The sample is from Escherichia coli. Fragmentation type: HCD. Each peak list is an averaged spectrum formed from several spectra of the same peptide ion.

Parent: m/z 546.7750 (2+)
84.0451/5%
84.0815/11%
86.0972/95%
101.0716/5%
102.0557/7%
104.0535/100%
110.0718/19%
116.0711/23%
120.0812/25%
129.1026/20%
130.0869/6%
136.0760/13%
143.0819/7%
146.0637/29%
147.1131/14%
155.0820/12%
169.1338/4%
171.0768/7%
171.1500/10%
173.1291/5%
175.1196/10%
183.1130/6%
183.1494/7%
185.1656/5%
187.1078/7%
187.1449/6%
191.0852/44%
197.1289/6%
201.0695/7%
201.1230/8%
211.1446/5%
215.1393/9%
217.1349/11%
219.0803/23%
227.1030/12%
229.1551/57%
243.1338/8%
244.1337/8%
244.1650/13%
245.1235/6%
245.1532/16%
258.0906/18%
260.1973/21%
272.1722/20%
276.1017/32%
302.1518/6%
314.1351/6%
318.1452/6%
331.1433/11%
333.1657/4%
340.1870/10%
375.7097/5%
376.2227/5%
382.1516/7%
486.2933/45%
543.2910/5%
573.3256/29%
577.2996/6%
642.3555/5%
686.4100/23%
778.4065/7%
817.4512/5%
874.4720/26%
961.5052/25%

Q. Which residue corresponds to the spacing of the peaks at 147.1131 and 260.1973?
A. Observed difference: 113.0842. Matching residue: leucine or isoleucine (L/I). Residue mass: 113.0841.

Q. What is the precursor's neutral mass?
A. Multiplying (m/z − 1.00728) by 2 gives a neutral mass of 1091.535 Da.

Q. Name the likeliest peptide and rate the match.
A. MSGMLSPELK
Assignment confidence: 99%
Other candidates: none in contention

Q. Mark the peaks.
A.
immonium M	104.05
immonium L/I	86.10
y4	486.29
a2	191.09
b3	276.10
y5	573.33
y8	874.47
y9	961.51
y6	686.41
b2	219.08
y2	260.20
y1-H2O	129.10
b3-H2O	258.09
y1	147.11
internal-PE	227.10
immonium K-NH3	84.08
internal-PEL	340.19
internal-EL-CO	215.14
internal-EL	243.13
internal-LS	201.12
immonium E	102.06
b2-H2O	201.07
internal-GML	302.15
internal-LS-H2O	183.11
internal-SPE	314.14
y1-NH3	130.09
y7	817.45
internal-LS-CO	173.13
immonium E-H2O	84.05

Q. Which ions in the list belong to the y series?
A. y1, y2, y4, y5, y6, y7, y8 and y9.

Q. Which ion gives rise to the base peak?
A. The peak at m/z 104.0535 comes from immonium M, that is, the immonium ion of methionine.

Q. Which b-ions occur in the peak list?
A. b2 and b3.

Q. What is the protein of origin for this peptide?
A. Translation initiation factor IF-2 (infB, P0A705), residues 782 to 791.